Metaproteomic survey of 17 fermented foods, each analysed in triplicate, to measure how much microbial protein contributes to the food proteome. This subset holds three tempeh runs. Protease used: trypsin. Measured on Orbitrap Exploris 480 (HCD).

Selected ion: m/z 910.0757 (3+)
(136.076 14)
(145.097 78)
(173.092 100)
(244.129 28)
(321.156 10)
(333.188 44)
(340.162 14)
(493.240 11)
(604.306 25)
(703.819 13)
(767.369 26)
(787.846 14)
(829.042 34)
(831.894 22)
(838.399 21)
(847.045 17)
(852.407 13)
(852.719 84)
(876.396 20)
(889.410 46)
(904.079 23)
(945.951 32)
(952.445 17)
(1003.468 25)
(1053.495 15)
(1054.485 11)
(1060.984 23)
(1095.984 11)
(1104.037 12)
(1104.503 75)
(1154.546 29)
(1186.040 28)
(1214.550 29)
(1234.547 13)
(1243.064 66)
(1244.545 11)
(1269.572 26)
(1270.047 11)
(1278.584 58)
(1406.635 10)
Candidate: TAAGGYSDDIN(deam)KQHDTTNAYGVDTGR
Estimated probability: 95%
Formula: C112H170N34O46
Theoretical neutral mass: 2727.2008 Da
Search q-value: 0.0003
Residues whose order the peaks leave open: K12-Q13, G21-D23, T24-R26
Peak assignments: 136.08 (immonium Y); 145.10 (a2); 173.09 (b2); 244.13 (b3); 333.19 (y3); 340.16 (b5-H2O); 604.31 (y6); 703.82 (y13^2); 767.37 (y7); 787.85 (b15^2); 831.89 (y15^2); 838.40 (y8); 852.72 (y24^3); 876.40 (y25^3); 889.41 (y16^2); 904.08 (prec-H2O^3); 945.95 (y17^2); 952.45 (y9); 1003.47 (y18^2); 1053.50 (y10); 1060.98 (y19^2); 1095.98 (y20-NH3^2); 1104.50 (y20^2); 1154.55 (y11); 1186.04 (y21^2); 1214.55 (y22^2); 1234.55 (y23-NH3^2); 1243.06 (y23^2); 1269.57 (y12); 1270.05 (y24-NH3^2); 1278.58 (y24^2); 1406.64 (y13)